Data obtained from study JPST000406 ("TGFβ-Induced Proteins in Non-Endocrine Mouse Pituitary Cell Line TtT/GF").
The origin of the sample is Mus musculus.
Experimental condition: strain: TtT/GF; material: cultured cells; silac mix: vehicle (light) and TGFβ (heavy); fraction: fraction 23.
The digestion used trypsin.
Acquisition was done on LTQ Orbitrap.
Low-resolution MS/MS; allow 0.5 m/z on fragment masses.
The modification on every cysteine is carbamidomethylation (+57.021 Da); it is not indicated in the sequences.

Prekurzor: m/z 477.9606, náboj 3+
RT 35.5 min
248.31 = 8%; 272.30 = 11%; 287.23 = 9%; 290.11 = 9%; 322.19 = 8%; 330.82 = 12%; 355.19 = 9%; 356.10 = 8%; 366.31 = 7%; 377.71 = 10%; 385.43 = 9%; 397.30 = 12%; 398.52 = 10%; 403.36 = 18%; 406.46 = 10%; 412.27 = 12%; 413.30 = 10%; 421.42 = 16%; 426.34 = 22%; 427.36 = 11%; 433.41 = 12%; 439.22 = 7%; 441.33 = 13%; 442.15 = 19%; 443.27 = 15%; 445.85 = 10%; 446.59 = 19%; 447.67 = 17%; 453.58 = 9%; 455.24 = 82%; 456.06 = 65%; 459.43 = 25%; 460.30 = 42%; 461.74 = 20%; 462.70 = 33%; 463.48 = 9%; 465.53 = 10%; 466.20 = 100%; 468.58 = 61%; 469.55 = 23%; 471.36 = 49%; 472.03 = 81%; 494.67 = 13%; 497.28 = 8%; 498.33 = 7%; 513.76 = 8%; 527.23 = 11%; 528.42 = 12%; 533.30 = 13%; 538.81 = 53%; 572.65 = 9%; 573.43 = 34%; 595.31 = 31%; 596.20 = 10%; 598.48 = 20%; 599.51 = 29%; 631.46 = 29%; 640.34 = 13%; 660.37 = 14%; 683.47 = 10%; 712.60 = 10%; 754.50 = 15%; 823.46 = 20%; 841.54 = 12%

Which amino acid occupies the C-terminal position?
The residue is lysine (K).

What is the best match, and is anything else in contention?
ELLK(+6.02)PNASVALHK(+6.02) (confidence 0.99)

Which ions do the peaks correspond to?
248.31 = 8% [unknown]; 272.30 = 11% [unknown]; 287.23 = 9% [unknown]; 290.11 = 9% [y2+]; 322.19 = 8% [unknown]; 330.82 = 12% [y6++]; 355.19 = 9% [unknown]; 356.10 = 8% [unknown]; 366.31 = 7% [y7++]; 377.71 = 10% [unknown]; 385.43 = 9% [unknown]; 397.30 = 12% [unknown]; 398.52 = 10% [unknown]; 403.36 = 18% [y3+]; 406.46 = 10% [unknown]; 412.27 = 12% [unknown]; 413.30 = 10% [unknown]; 421.42 = 16% [unknown]; 426.34 = 22% [unknown]; 427.36 = 11% [unknown]; 433.41 = 12% [unknown]; 439.22 = 7% [unknown]; 441.33 = 13% [unknown]; 442.15 = 19% [unknown]; 443.27 = 15% [unknown]; 445.85 = 10% [unknown]; 446.59 = 19% [unknown]; 447.67 = 17% [unknown]; 453.58 = 9% [unknown]; 455.24 = 82% [unknown]; 456.06 = 65% [unknown]; 459.43 = 25% [unknown]; 460.30 = 42% [unknown]; 461.74 = 20% [unknown]; 462.70 = 33% [unknown]; 463.48 = 9% [unknown]; 465.53 = 10% [unknown]; 466.20 = 100% [unknown]; 468.58 = 61% [unknown]; 469.55 = 23% [unknown]; 471.36 = 49% [unknown]; 472.03 = 81% [unknown]; 494.67 = 13% [unknown]; 497.28 = 8% [unknown]; 498.33 = 7% [unknown]; 513.76 = 8% [unknown]; 527.23 = 11% [unknown]; 528.42 = 12% [unknown]; 533.30 = 13% [unknown]; 538.81 = 53% [y10++]; 572.65 = 9% [unknown]; 573.43 = 34% [y5+]; 595.31 = 31% [y11++]; 596.20 = 10% [unknown]; 598.48 = 20% [unknown]; 599.51 = 29% [unknown]; 631.46 = 29% [unknown]; 640.34 = 13% [b12++]; 660.37 = 14% [y6+]; 683.47 = 10% [unknown]; 712.60 = 10% [unknown]; 754.50 = 15% [unknown]; 823.46 = 20% [unknown]; 841.54 = 12% [unknown]

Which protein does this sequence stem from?
26S proteasome regulatory subunit 6B (Psmc4, P54775), residues 122 to 134.

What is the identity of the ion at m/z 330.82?
What appears at m/z 330.82 is y6++, namely the last 6 residues (SVALHK), charge 2+.

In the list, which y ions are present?
y2, y3, y5, y6, y7, y10 and y11.

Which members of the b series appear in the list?
b12.